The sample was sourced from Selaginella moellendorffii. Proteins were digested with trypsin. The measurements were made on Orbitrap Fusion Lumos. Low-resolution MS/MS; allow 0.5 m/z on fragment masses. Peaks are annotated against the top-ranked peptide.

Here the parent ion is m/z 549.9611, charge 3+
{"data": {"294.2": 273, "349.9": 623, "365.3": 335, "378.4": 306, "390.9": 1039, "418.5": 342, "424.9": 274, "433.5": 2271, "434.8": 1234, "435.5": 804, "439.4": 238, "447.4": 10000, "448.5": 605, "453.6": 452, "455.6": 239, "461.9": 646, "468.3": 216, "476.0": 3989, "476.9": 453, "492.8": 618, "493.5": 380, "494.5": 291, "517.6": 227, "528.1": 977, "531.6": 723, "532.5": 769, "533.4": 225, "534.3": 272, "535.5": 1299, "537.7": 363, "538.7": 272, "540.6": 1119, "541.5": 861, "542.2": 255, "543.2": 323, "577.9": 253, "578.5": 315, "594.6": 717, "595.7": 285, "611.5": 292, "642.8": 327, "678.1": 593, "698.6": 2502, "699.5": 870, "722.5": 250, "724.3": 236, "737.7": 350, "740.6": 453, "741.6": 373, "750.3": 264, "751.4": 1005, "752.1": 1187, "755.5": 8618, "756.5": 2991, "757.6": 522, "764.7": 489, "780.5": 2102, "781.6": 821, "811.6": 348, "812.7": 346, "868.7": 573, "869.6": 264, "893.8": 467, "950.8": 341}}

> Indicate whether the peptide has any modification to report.
None to report.

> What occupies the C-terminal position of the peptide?
K (lysine).

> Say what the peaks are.
294.2 y2
365.3 y3
378.4 y7^2+
390.9 b6^2+
447.4 b7^2+
476.0 b8^2+
528.1 y9^2+
540.6 b9-H2O^2+
594.6 b5
595.7 b5 13C
698.6 y6
699.5 y6 13C
755.5 y7
756.5 y7 13C
780.5 b6
781.6 b6 13C
868.7 y8
869.6 y8 13C
950.8 b8

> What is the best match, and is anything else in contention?
FHLPVWLGFGEAFK
Confidence in the match: 99%

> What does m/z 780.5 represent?
m/z 780.5: b6, the first 6 residues (FHLPVW), charge 1+.

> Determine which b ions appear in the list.
b5, b6, b7 and b8.